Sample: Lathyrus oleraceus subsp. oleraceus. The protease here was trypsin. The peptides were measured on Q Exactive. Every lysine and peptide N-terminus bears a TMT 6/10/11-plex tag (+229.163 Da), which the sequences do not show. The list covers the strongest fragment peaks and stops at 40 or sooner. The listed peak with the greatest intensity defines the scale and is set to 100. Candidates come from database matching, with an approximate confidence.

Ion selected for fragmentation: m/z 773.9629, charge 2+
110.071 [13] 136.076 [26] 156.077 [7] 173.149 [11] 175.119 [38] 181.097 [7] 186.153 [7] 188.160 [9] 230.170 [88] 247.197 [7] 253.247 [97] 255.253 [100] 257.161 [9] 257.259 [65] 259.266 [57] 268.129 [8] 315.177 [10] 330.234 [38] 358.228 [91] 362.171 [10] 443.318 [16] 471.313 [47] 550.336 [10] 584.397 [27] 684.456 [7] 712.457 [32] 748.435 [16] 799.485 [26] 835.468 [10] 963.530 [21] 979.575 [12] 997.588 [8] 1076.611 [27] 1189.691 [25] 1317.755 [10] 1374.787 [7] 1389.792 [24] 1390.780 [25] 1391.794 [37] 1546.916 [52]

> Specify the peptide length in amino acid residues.
It has 11 residues.

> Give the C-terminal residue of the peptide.
R = arginine.

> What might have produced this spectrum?
  QIIQSPTYIVR, probability 99%

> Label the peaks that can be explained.
y1 (175.119), y4 (550.336), y6 (748.435), y7 (835.468), y8 (963.530), y9 (1076.611), y10 (1189.691), b1 (358.228), b2 (471.313), b3 (584.397), b4 (712.457), b5 (799.485), b7 (997.588), y2-17 (257.161), b7-18 (979.575), a1 (330.234), a2 (443.318), a4 (684.456), parent (1546.916), PTY internal (362.171), imm(Y) (136.076), tag ion (230.170)

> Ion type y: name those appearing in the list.
y1, y4, y6, y7, y8, y9 and y10.

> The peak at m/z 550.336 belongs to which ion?
m/z 550.336 represents y4, namely the last 4 residues (YIVR), charge 1+.